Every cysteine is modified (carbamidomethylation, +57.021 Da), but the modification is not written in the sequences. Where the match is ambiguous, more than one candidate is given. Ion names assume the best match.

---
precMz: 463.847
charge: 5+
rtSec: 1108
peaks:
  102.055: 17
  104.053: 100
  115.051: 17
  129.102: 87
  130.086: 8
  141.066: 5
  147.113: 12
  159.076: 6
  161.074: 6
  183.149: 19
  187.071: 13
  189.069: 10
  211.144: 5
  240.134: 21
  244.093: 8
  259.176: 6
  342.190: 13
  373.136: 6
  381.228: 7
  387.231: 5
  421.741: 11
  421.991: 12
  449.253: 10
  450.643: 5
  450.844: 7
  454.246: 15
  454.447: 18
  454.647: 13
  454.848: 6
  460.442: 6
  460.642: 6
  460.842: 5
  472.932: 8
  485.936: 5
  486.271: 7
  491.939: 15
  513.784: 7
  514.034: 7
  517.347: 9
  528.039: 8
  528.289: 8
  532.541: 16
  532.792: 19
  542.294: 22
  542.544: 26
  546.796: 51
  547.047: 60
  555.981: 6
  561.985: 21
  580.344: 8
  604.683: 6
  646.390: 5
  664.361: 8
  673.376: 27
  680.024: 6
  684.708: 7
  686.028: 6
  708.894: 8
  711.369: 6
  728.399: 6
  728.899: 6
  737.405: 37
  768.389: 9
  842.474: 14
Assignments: M immonium 104.053, y1-H2O 129.102, y14^2 737.405, y12^2 673.376, y16^3 561.985, E immonium 102.055, y14^3 491.939, y16^2 842.474, y1 147.113, b2 189.069, y12^3 449.253, y5 517.347, y1-NH3 130.086, y13^2 708.894, internal-GGE 244.093, y13^3 472.932, y10^2 580.344, internal-GGEE 373.136, y14-H2O^2 iso1 728.899, y14-H2O^2 728.399, y5^2 259.176, y17^3 604.683, precursor-NH3^5 iso1 460.642, a2 161.074, precursor-NH3^5 460.442, y10^3 387.231, precursor-NH3^5 iso2 460.842, y6 646.390
Candidate peptides:
1) MGGEEKPIGAGEEKQKEGGKKK (confidence 90%)
Mods: none; Elemental formula: C97H167N29O34S; Share of listed intensity explained: 49%; Backbone bonds with an ion: 10 of 21; Organism: Homo sapiens; Precursor neutral mass: 2314.199 Da

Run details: The biological source of the sample is Homo sapiens. Conditions of this sample: strain: K562; material: cytoplasmic fraction; extract: total protein; method: nanoLC-MS/MS Q Exactive Plus, data-dependent. Protein cleavage by trypsin. Fragmentation: HCD.